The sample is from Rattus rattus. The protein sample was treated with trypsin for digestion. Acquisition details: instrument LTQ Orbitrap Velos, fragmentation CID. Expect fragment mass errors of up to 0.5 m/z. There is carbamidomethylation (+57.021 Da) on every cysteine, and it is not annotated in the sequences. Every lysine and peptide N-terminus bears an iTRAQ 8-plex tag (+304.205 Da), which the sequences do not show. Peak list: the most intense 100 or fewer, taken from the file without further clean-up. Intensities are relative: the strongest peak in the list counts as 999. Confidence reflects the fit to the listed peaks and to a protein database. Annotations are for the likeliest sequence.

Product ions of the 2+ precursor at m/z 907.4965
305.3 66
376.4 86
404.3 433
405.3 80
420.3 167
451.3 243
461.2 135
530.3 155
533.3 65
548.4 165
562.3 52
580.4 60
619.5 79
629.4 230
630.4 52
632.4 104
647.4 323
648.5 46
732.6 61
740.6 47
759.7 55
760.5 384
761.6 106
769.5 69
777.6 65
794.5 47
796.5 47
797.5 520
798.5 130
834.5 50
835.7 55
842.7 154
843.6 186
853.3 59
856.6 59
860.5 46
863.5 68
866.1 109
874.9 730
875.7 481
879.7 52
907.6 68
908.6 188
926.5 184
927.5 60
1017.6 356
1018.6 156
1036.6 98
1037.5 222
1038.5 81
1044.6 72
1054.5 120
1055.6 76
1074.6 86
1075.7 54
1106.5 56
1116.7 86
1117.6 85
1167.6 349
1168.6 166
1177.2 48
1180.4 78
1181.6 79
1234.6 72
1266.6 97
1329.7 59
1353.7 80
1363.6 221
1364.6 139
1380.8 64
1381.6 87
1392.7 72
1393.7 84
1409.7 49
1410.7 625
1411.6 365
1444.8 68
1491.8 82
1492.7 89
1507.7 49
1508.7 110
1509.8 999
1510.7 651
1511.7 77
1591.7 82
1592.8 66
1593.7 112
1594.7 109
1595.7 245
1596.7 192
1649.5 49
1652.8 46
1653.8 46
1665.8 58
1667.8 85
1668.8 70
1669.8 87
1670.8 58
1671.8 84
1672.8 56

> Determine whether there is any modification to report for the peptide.
No, there is none to report.

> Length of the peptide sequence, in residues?
The peptide has 11 residues.

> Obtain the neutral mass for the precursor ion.
Take the m/z, subtract 1.00728, multiply what remains by 2, and you get 1812.978 Da.

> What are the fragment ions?
376.4 is a1+; 404.3 is b1+; 405.3 is b1+ M+1; 451.3 is y1+; 461.2 is b2+; 530.3 is b3-H2O+; 548.4 is b3+; 562.3 is y2-H2O+; 580.4 is y2+; 619.5 is a4+; 629.4 is b4-H2O+; 647.4 is b4+; 648.5 is b4+ M+1; 732.6 is a5+; 760.5 is b5+; 761.6 is b5+ M+1; 797.5 is y4+; 798.5 is y4+ M+1; 926.5 is y5+; 927.5 is y5+ M+1; 1017.6 is b7+; 1018.6 is b7+ M+1; 1036.6 is y6-H2O+; 1037.5 is y6-NH3+; 1038.5 is y6-NH3+ M+1; 1054.5 is y6+; 1055.6 is y6+ M+1; 1074.6 is b8+; 1075.7 is b8+ M+1; 1167.6 is y7+; 1168.6 is y7+ M+1; 1234.6 is b9+; 1266.6 is y8+; 1353.7 is y9+; 1363.6 is b10+; 1364.6 is b10+ M+1; 1392.7 is y10-H2O+; 1393.7 is y10-NH3+; 1410.7 is y10+; 1411.6 is y10+ M+1

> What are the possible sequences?
VGSVLQEGCEK (99%)